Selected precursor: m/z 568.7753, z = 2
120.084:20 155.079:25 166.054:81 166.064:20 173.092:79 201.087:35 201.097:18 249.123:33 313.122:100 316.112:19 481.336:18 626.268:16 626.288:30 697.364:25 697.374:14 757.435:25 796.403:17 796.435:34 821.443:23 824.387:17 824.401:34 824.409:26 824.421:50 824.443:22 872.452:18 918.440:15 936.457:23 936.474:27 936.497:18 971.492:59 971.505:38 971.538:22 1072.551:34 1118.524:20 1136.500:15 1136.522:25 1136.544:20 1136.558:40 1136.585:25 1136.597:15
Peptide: AEDGPRVVFM[Oxidation]
Conf.: 0.99
Modified residues: oxidation on M10
Formula: C49H77N13O16S
Organism: Homo sapiens
Order not fixed by the main ion series: A1-E2, G4-R6
Ions assigned:
y1 166.054
a2 173.092
b2 201.087
y2-CH4SO 249.123
y2 313.122
b3 316.112
b6 626.288
y7-CH4SO 757.435
a8 796.435
y7 821.443
b8 824.421
y8-H2O 918.440
y8 936.457
b9 971.492
precursor 1136.544

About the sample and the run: Sample: Homo sapiens. Recorded for this sample: strain: LCL 721.220; material: B-lymphoblast cell line; genotype: HLA-B*44:05 with tapasin; extract: MHC class I immunoaffinity purified peptides, acid eluted; fraction: 1. Proteolytic digestion was not part of the sample preparation. The data come from TripleTOF 5600.